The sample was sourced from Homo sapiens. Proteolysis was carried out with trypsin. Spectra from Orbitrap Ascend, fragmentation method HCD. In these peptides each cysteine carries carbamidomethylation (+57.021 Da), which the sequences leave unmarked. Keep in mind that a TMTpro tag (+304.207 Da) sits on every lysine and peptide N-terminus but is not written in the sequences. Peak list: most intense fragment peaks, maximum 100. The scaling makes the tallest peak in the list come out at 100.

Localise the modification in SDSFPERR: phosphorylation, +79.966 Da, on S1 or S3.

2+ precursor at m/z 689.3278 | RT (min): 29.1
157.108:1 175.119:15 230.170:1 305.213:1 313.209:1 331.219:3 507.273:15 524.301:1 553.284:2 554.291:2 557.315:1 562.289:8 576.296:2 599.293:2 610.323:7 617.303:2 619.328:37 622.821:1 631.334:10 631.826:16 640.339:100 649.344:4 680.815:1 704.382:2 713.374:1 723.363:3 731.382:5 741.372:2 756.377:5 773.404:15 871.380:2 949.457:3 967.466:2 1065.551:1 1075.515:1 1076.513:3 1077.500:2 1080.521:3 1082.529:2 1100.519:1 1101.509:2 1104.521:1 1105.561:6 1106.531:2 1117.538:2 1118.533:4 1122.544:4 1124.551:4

Modification at S3 explains b2 at 507.273 and y6 at 871.380; modification at S1 does not. So it is S3: SDS[Phospho]FPERR.

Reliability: 99%
Fragment annotation: y1-H2O (157.108), y1 (175.119), whole tag (305.213), y2-H2O (313.209), y2 (331.219), b2 (507.273), b7-H3PO4++ (553.284), y4 (557.315), b3-H3PO4 (576.296), prec-H3PO4++ (640.339), prec-NH3++ (680.815), y5 (704.382), b4-H3PO4 (723.363), y6-H3PO4 (773.404), y6 (871.380), b6-H3PO4 (949.457), b7-H3PO4 (1105.561)